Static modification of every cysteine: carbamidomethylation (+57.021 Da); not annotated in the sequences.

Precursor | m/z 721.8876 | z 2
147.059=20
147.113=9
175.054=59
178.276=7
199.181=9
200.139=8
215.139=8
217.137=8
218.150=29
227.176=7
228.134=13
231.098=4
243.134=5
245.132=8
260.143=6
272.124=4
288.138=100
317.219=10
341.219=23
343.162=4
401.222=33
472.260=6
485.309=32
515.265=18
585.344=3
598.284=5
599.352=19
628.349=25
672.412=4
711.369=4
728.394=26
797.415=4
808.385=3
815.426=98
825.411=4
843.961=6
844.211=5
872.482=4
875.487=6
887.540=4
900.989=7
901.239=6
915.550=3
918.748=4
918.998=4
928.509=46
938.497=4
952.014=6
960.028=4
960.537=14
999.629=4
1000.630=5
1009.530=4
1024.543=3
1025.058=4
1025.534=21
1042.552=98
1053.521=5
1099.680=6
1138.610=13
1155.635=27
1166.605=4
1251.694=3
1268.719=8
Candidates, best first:
1) (+43.01)-MLLNLSENPAVAK | 90%
Error: +0.5 ppm; Bonds covered: 11 of 12; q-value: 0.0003; Source protein: G-protein coupled receptor-associated sorting protein 2 (GPRASP2, Q96D09); Taxon: Homo sapiens; Stretches of unproven order: P9-A10
Peaks accounted for:
  288.14 b2
  815.43 y8
  1042.55 y10
  175.05 b1
  928.51 y9
  401.22 b3
  485.31 y5
  218.15 y2
  1155.64 y11
  728.39 y7
  628.35 b5
  341.22 LLN internal
  1025.53 y10-17
  147.06 a1
  599.35 y6
  515.27 b4
  228.13 LN internal
  1138.61 y11-17
  317.22 y3
  147.11 y1
  199.18 LL-28 internal
  200.14 y2-18
  1268.72 y12
  227.18 LL internal
  260.14 a2
  711.37 y7-17
  797.42 y8-18
  1251.69 y12-17
  1024.54 y10-18

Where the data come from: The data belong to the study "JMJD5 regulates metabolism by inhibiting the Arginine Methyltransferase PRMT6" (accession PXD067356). The study's record names Homo sapiens and Mus musculus. Recorded for this sample: genotype: JMJD5 catalytically dead mutant. The protease used was trypsin. Fragmentation: HCD; instrument: Orbitrap Fusion Lumos.